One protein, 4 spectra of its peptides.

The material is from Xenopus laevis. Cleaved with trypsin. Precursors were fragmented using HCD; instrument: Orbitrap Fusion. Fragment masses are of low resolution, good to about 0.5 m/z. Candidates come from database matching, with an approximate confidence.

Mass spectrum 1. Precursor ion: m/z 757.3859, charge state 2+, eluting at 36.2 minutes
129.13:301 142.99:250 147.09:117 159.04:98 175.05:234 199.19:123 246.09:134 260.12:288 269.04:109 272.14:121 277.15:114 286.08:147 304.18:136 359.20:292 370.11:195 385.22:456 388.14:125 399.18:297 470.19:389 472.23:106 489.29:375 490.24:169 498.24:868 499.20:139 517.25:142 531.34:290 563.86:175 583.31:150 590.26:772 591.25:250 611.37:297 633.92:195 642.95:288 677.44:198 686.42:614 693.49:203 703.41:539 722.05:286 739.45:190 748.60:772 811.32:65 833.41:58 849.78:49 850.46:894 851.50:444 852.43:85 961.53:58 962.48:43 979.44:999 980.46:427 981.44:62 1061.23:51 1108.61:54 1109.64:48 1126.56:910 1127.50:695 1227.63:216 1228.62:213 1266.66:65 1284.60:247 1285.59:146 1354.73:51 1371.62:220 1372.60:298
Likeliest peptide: AASGTFEFITGKER (high)
Assigned peaks: 142.99 (b2+); 175.05 (y1+); 269.04 (b4-H2O+); 286.08 (y2-H2O+); 304.18 (y2+); 370.11 (b5-H2O+); 388.14 (b5+); 472.23 (y4-NH3+); 489.29 (y4+); 517.25 (b6-H2O+); 563.86 (y9++); 590.26 (y5+); 591.25 (y5+ M+1); 633.92 (y11-H2O++); 642.95 (y11++); 677.44 (y12-H2O++); 686.42 (y12++); 703.41 (y6+); 722.05 (y13++); 748.60 (precursor-H2O++); 811.32 (b8+); 833.41 (y7-NH3+); 850.46 (y7+); 851.50 (y7+ M+1); 961.53 (y8-H2O+); 979.44 (y8+); 980.46 (y8+ M+1); 1108.61 (y9-H2O+); 1126.56 (y9+); 1127.50 (y9+ M+1); 1227.63 (y10+); 1266.66 (y11-H2O+); 1284.60 (y11+); 1285.59 (y11+ M+1); 1354.73 (y12-NH3+); 1371.62 (y12+)

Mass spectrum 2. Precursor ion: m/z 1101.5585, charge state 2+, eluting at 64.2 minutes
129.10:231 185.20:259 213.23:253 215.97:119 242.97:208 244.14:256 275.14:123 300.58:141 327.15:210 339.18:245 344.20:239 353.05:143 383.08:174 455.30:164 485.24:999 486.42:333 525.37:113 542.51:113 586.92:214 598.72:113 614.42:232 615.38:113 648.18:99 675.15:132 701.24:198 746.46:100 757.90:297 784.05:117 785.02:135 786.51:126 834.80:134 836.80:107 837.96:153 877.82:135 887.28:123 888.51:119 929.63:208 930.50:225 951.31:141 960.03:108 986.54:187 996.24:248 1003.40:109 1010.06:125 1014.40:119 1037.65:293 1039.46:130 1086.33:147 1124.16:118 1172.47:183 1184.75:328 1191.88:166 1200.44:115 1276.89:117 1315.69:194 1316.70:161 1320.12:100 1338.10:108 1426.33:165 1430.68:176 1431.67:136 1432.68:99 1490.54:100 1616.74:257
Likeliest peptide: LVNQMDADMGGTEILEPLKK (high)
Assigned peaks: 129.10 (y1-H2O+); 185.20 (a2+); 213.23 (b2+); 275.14 (y2+); 327.15 (b3+); 455.30 (b4+); 485.24 (y4+); 486.42 (y4+ M+1); 614.42 (y5+); 615.38 (y5+ M+1); 701.24 (b6+); 887.28 (b8+); 1184.75 (y11+); 1315.69 (y12+); 1316.70 (y12+ M+1); 1430.68 (y13+); 1431.67 (y13+ M+1); 1616.74 (y15+)

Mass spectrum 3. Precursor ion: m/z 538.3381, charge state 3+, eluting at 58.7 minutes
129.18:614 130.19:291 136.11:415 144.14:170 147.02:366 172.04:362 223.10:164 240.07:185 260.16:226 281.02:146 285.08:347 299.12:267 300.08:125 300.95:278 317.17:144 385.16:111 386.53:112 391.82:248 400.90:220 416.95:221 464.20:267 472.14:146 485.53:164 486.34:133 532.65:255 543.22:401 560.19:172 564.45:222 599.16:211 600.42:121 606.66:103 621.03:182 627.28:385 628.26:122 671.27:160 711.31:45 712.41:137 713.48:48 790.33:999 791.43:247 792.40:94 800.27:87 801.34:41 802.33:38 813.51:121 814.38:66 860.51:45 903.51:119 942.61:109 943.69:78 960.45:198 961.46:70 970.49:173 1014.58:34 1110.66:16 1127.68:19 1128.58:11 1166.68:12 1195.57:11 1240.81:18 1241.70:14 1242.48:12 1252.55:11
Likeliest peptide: RIDSAKETLILLLK (high)
Assigned peaks: 129.18 (a1+ or y1-H2O+); 147.02 (y1+); 260.16 (y2+); 385.16 (b3+); 391.82 (b7-H2O++); 400.90 (b7++); 472.14 (b4+); 532.65 (precursor-H2O+++); 543.22 (b5+); 564.45 (b10++); 599.16 (y5+); 621.03 (b11++); 671.27 (b6+); 712.41 (y6+); 713.48 (y6+ M+1); 800.27 (b7+); 801.34 (b7+ M+1); 813.51 (y7+); 814.38 (y7+ M+1); 942.61 (y8+); 943.69 (y8+ M+1); 1014.58 (b9+); 1127.68 (b10+); 1128.58 (b10+ M+1); 1240.81 (b11+); 1241.70 (b11+ M+1)

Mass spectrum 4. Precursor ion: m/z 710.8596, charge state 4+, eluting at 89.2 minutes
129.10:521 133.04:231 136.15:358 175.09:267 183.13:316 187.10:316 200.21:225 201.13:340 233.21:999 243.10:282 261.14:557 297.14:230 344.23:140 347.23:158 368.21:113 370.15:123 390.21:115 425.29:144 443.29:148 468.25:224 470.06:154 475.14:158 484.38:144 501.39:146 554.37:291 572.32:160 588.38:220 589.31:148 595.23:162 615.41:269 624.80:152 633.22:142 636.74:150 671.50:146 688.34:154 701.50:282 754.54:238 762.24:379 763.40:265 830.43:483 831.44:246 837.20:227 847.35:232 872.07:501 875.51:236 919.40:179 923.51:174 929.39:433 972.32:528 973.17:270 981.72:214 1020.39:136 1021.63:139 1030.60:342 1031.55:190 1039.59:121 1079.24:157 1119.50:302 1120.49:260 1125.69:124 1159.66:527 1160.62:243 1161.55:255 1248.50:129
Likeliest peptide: VEQGAEGQVSLAYNFKDEIFNNVLR (high)
Assigned peaks: 136.15 (immonium Y); 175.09 (y1+); 201.13 (a2+); 370.15 (y3-NH3+); 468.25 (b5-NH3+); 501.39 (y4+); 615.41 (y5+); 762.24 (y6+); 872.07 (y14++); 875.51 (y7+); 919.40 (b17++ or y15-H2O++); 972.32 (y16++); 1021.63 (y17++); 1119.50 (y9+); 1120.49 (y9+ M+1); 1161.55 (b21-H2O++)

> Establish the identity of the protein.
MGC83495 protein (vwa5a.2.L, Q6IND5).

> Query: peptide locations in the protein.
RIDSAKETLILLLK (304-317), LVNQMDADMGGTEILEPLKK (355-374), AASGTFEFITGKER (435-448), VEQGAEGQVSLAYNFKDEIFNNVLR (506-530).

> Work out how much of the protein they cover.
Sequence coverage: 73/861 residues, 8%.